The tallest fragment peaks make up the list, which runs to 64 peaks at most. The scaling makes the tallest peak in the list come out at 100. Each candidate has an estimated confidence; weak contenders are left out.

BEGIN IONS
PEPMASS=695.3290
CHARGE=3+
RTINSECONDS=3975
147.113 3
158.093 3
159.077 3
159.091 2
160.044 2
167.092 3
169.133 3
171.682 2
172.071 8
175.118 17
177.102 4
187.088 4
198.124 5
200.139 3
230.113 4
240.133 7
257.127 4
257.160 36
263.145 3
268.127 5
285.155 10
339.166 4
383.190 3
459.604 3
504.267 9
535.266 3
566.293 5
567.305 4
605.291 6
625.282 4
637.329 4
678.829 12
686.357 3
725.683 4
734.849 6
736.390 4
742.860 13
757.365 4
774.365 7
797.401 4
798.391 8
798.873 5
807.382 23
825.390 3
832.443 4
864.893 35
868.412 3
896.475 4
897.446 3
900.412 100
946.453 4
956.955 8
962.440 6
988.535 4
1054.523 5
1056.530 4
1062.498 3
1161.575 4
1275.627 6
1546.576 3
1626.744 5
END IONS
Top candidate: (+57.02)-NLADEQFSDRDVAYIDR
Estimated probability: 0.80
Measured neutral mass: 2082.965 Da
Marked peaks:
900.41,y15++
257.16,a2
864.89,y14++
807.38,y13++
175.12,y1
742.86,y12++
678.83,y11++
285.16,b2
504.27,y8++
172.07,b1
956.96,y16++
605.29,y10++
268.13,b2-NH3
566.29,y4
798.87,y13-NH3++
736.39,y6
637.33,y5
339.17,b3-NH3
158.09,y1-NH3

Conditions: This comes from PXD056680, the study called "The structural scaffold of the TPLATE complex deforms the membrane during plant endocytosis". Species sampled: Arabidopsis thaliana. Proteins were subjected to digestion with trypsin.